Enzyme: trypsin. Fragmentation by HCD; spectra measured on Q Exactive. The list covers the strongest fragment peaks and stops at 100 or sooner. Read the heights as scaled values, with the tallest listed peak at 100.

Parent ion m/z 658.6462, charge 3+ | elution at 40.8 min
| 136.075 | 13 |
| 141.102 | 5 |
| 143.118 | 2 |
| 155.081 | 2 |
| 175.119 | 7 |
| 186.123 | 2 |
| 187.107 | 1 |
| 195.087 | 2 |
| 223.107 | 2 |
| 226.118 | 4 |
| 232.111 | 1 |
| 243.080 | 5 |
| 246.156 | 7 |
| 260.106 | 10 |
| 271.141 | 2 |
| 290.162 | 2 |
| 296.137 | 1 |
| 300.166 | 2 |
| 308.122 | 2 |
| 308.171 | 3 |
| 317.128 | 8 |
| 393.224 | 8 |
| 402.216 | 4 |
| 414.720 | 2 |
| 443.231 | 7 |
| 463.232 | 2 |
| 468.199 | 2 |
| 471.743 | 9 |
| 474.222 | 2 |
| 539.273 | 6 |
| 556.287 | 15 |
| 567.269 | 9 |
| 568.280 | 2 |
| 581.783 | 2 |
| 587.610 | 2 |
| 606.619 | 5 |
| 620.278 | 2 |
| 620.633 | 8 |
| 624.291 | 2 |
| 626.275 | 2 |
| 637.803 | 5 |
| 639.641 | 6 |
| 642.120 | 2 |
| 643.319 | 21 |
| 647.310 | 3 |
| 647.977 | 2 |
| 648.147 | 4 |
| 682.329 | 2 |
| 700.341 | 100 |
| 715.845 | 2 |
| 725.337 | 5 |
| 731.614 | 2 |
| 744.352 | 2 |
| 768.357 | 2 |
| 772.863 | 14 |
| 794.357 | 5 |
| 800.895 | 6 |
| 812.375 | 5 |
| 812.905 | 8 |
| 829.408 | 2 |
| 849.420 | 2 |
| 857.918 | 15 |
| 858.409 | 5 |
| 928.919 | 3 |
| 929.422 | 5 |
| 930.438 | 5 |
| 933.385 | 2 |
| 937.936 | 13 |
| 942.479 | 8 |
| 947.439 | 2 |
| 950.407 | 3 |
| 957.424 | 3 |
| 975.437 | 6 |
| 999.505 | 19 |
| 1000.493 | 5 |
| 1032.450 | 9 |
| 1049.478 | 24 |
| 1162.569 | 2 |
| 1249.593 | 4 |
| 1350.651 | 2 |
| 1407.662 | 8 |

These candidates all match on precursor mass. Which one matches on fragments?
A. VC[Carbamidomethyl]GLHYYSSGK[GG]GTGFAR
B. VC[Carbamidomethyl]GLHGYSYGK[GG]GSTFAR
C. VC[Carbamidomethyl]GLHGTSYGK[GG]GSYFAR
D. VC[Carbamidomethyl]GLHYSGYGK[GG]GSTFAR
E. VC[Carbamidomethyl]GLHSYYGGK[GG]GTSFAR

C: VC[Carbamidomethyl]GLHGTSYGK[GG]GSYFAR. Matched b and y fragment ions: 11 for A, 13 for B, 27 for C, 11 for D and 11 for E.

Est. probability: 99%
Fragment ions:
* 175.119 = y1
* 246.156 = y2
* 393.224 = y3
* 556.287 = y4
* 643.319 = y5
* 700.341 = y6
* 942.479 = y7
* 471.743 = y7++
* 999.505 = y8
* 1162.569 = y9
* 581.783 = y9++
* 1249.593 = y10
* 1350.651 = y11
* 1407.662 = y12
* 772.863 = y13++
* 829.408 = y14++
* 857.918 = y15++
* 937.936 = y16++
* 260.106 = b2
* 317.128 = b3
* 567.269 = b5
* 624.291 = b6
* 725.337 = b7
* 812.375 = b8
* 975.437 = b9
* 1032.450 = b10
* 637.803 = b11++
* 682.329 = y6-H2O
* 463.232 = y7-NH3++
* 928.919 = y16-H2O++
* 929.422 = y16-NH3++
* 794.357 = b8-H2O
* 957.424 = b9-H2O
* 232.111 = a2
* 539.273 = a5
* 947.439 = a9
* 195.087 = int HG
* 296.137 = int HGT
* 300.166 = int GK[GG]
* 308.122 = int SYG
* 308.171 = int GLH
* 468.199 = int C[Carbamidomethyl]GLH
* 136.075 = imm. Y